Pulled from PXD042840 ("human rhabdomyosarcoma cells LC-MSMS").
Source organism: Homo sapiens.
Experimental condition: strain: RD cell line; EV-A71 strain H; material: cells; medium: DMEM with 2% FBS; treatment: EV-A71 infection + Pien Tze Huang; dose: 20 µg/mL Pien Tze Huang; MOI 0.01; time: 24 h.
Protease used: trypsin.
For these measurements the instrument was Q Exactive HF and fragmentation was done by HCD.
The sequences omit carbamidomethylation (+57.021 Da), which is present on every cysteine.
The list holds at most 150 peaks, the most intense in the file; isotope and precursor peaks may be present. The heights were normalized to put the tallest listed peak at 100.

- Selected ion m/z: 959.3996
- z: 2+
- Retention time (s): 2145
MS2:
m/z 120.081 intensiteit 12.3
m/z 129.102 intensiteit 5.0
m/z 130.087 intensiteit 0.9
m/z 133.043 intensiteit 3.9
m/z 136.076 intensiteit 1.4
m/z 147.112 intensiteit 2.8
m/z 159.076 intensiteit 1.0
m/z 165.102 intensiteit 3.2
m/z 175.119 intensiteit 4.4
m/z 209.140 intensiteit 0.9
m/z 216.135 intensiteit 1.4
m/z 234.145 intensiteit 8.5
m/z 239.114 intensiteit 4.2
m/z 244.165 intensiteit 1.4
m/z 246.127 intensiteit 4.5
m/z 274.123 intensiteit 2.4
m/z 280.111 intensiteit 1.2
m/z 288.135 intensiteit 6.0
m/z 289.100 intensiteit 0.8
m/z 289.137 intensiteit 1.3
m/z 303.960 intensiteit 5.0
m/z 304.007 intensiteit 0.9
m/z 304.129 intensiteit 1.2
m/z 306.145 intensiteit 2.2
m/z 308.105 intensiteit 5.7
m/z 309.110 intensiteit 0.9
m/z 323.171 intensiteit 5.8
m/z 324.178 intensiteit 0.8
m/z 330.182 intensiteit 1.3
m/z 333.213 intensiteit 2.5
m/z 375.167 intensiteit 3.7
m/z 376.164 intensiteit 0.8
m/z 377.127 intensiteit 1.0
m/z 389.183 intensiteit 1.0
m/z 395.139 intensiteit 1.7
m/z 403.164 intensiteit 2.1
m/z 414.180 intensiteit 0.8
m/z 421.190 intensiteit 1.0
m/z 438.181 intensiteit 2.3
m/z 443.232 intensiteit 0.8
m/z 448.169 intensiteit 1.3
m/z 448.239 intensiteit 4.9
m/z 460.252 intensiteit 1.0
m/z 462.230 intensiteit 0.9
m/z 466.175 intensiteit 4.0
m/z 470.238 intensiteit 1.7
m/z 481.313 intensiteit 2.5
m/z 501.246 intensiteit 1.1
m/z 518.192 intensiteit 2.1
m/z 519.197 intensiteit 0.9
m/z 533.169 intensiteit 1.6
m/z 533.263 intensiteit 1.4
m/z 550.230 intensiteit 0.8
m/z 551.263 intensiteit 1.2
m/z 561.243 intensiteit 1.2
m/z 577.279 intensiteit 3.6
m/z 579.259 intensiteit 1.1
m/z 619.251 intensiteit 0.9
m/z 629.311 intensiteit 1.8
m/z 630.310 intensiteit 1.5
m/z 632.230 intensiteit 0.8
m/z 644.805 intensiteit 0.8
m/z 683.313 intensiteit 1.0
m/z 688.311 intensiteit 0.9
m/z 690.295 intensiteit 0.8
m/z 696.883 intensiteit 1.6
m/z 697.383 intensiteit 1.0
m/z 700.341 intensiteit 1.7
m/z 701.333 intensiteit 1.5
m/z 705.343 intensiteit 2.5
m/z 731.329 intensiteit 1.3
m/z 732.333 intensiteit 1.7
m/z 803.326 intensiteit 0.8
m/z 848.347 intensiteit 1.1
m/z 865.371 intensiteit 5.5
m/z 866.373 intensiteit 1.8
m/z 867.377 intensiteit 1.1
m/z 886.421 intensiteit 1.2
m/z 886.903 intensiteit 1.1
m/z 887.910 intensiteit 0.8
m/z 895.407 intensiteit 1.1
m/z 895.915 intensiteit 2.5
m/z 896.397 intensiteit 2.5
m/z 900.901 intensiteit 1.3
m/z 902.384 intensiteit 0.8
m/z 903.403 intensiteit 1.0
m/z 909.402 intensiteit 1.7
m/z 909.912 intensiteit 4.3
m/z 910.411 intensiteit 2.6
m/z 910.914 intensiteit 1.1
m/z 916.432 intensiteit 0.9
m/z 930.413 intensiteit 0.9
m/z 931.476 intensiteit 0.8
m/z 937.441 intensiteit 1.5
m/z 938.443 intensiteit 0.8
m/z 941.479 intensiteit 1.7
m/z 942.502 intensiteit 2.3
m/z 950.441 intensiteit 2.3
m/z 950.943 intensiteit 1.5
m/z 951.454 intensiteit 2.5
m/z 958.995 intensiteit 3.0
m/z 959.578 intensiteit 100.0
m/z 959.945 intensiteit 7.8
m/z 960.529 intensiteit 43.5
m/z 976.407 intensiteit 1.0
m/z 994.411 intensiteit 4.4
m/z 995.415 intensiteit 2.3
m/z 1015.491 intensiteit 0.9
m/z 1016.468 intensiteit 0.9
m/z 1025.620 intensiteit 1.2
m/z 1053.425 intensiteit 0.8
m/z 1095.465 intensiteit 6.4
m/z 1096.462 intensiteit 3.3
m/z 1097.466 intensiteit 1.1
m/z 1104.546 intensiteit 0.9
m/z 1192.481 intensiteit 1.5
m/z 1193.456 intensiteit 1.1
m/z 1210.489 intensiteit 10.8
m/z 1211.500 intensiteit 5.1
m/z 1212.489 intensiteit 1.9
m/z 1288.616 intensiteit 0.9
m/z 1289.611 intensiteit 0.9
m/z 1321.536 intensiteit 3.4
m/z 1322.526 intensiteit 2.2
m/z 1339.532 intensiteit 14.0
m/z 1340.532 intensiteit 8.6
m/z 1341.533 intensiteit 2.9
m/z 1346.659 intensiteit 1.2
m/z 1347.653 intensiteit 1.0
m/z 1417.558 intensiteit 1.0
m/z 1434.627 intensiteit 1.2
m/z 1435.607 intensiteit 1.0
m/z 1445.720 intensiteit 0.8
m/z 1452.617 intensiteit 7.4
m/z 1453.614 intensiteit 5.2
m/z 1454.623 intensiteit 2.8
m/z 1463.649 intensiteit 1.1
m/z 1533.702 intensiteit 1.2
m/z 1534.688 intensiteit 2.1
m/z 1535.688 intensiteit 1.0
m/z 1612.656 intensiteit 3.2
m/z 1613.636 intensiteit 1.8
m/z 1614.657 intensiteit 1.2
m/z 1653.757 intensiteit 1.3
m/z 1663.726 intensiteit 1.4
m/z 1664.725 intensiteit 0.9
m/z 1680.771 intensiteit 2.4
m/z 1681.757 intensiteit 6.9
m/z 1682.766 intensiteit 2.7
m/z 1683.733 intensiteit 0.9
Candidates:
1. ASFCLEDTECQEDVSK [high, 99%]
Theoretical neutral mass: 1916.7768 Da; Intensity explained: 39%; Backbone bonds with an ion: 14 of 15; From protein: Lysyl oxidase homolog 3 (LOXL3, P58215); Protein's organism: Homo sapiens; Precursor neutral mass: 1916.785 Da
Identified fragments: imm(F) 120.081, y1-H2O 129.102, y1-NH3 130.087, imm(C(cam)) 133.043, y1 147.112, b2 159.076, y2-H2O 216.135, y2 234.145, int. CL-CO 246.127, int. CL 274.123, int. FC-CO 280.111, b3-H2O 288.135, b3-H2O iso1 289.137, b3 306.145, int. FC 308.105, int. FC iso1 309.110, y3 333.213, int. SFC-H2O 377.127, int. SFC 395.139, int. CLE 403.164, int. FCL 421.190, a4 438.181, b4-H2O 448.169, y4 448.239, b4 466.175, int. CLED 518.192, int. CLED iso1 519.197, int. CQED 533.169, int. FCLE 550.230, a5 551.263, b5-H2O 561.243, y5 577.279, b5 579.259, y6-NH3 688.311, b6-H2O 690.295, y6 705.343, y7-NH3 848.347, y7 865.371, y7 iso1 866.373, y7 iso2 867.377, y8-H2O 976.407, y8 994.411, y8 iso1 995.415, b9 1053.425, y9 1095.465, y9 iso1 1096.462, y9 iso2 1097.466, y10-H2O 1192.481, y10-NH3 1193.456, y10 1210.489, y10 iso1 1211.500, y11 1339.532, y11 iso1 1340.532, y11 iso2 1341.533, y12 1452.617, y12 iso1 1453.614, y12 iso2 1454.623, y13 1612.656